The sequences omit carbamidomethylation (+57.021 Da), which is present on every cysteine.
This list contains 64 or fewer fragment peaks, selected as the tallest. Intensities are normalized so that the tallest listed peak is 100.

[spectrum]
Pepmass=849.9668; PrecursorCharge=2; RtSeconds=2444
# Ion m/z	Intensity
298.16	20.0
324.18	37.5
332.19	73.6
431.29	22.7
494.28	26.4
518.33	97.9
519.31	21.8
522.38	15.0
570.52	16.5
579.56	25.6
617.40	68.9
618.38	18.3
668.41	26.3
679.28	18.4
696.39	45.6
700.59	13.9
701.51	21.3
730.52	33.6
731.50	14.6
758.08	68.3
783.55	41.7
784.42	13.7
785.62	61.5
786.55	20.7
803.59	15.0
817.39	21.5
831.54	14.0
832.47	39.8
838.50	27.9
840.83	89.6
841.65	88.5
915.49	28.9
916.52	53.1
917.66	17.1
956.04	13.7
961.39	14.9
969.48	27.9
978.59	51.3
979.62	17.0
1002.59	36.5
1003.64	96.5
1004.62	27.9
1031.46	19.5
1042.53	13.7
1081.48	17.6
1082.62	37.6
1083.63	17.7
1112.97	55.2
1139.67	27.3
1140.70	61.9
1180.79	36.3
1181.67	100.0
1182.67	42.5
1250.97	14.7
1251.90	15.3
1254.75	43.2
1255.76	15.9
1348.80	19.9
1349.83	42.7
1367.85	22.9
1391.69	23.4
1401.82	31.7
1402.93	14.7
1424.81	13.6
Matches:
- AIIFNHSGQ[Deamidated]IVSVGQK 85%
- AIIFN[Deamidated]HSGQIVSVGQK 10%
The fragments leave the site open.
Modified residues: deamidation on Q9 | Matched intensity: 61% | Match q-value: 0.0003
What each peak is for the leading candidate: {"b(3)": 298.16, "y(3)": 332.19, "y(4)": 431.29, "y(5)": 518.33, "y(5) iso1": 519.31, "y(6)": 617.40, "y(6) iso1": 618.38, "a(6)": 668.41, "b(6)": 696.39, "y(13)^2+": 701.51, "y(7)": 730.52, "y(7) iso1": 731.50, "y(14)^2+": 758.08, "b(7)": 783.55, "b(7) iso1": 784.42, "parent-18^2+": 840.83, "y(9)": 916.52, "y(9) iso1": 917.66, "b(9)": 969.48, "y(10)": 1003.64, "y(10) iso1": 1004.62, "b(10)": 1082.62, "b(10) iso1": 1083.63, "y(11)": 1140.70, "b(11)": 1181.67, "b(11) iso1": 1182.67, "y(12)": 1254.75, "y(12) iso1": 1255.76, "b(13)-18": 1349.83, "b(13)": 1367.85, "y(13)": 1401.82, "y(13) iso1": 1402.93, "b(14)": 1424.81}

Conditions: The sample is from Cutibacterium granulosum DSM 20700. The sample was digested using trypsin. Mass spectrometer Orbitrap Fusion Lumos, fragmentation CID. Fragment m/z values are accurate only to about 0.5.